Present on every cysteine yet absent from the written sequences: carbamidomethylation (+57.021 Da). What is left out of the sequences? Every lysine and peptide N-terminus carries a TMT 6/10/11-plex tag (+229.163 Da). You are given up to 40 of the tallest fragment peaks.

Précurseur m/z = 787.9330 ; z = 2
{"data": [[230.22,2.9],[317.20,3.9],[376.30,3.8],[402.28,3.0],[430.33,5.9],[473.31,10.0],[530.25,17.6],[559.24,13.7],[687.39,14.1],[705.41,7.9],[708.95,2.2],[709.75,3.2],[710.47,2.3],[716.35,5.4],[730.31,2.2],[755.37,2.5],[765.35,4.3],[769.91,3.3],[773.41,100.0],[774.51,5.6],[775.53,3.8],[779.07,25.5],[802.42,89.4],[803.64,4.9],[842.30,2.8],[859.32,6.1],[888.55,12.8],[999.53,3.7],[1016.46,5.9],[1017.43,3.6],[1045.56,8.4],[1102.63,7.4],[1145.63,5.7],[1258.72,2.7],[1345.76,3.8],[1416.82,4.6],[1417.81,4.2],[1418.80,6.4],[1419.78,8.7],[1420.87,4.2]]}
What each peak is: {"y(1)": 376.30, "y(2)": 473.31, "y(3)": 530.25, "y(4)": 716.35, "y(5)": 773.41, "y(6)": 888.55, "y(7)": 1016.46, "y(8)": 1145.63, "y(9)": 1258.72, "b(1)": 317.20, "b(2)": 430.33, "b(3)": 559.24, "b(4)": 687.39, "b(5)": 802.42, "b(6)": 859.32, "b(7)": 1045.56, "b(8)": 1102.63, "y(5)-H2O": 755.37, "y(7)-NH3": 999.53, "b(6)-NH3": 842.30, "a(2)": 402.28, "precursor-H2O^2": 779.07, "y(7) M+1": 1017.43}
Putative peptide: SIEQN[Deamidated]GWGPK 0.99
Modified residues: deamidation on N5
Chemical formula: C65[13C]8H113N15[15N]2O21
Calculated monoisotopic mass: 1573.8506 Da
Precursor mass error: +0.5 ppm
Bond coverage: 9 of 9
From protein: Threonine synthase (PAPYR_2661, A0ABQ8UNS8)
Measured neutral mass: 1573.851 Da
Stretches of unproven order: none

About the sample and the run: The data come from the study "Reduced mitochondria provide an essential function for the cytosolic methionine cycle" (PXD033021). The sample is from Paratrimastix pyriformis. The sample: material: cells; tmt channels: differential centrifugation subcellular fractions (LOPIT). Cleavage enzyme: trypsin. Tandem mass spectra were obtained on Orbitrap Fusion by means of CID fragmentation. Low-resolution MS/MS; allow 0.5 m/z on fragment masses.